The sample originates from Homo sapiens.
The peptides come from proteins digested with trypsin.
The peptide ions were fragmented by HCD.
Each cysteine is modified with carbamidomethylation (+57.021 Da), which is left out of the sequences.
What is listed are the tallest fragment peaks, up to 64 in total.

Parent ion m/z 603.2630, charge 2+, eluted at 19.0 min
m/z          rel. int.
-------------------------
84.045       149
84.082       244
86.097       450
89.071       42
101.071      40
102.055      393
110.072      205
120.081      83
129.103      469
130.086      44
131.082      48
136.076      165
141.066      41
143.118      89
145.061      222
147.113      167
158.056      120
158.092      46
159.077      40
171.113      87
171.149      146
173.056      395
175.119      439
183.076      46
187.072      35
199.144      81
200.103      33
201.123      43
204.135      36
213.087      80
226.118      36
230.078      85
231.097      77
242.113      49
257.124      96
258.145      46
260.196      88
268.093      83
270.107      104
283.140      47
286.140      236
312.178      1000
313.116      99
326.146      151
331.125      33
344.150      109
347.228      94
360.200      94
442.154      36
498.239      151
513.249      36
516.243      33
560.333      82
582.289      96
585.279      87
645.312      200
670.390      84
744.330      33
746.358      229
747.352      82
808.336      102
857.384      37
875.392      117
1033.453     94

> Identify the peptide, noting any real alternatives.
[Carbamyl]-EGTETFADHR [almost certain]

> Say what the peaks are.
312.18 -> y2, 175.12 -> y1, 173.06 -> b1, 102.06 -> immonium E, 746.36 -> y6, 145.06 -> a1, 110.07 -> immonium H, 645.31 -> y5, 498.24 -> y4, 84.05 -> immonium E-18, 875.39 -> y7, 313.12 -> b3-18, 230.08 -> b2, 120.08 -> immonium F, 213.09 -> int. TE-18, 231.10 -> int. TE, 131.08 -> int. GT-28, 158.09 -> y1-17, 141.07 -> int. GT-18, 159.08 -> int. GT, 857.38 -> y7-18, 442.15 -> b4-18, 187.07 -> int. AD, 331.13 -> b3

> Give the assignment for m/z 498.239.
It is y4 at m/z 498.239: the last 4 residues (ADHR), charge 1+.

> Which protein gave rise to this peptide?
Talin-1 (TLN1, Q9Y490), residues 2007 to 2016.

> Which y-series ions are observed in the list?
y1, y2, y4, y5, y6 and y7.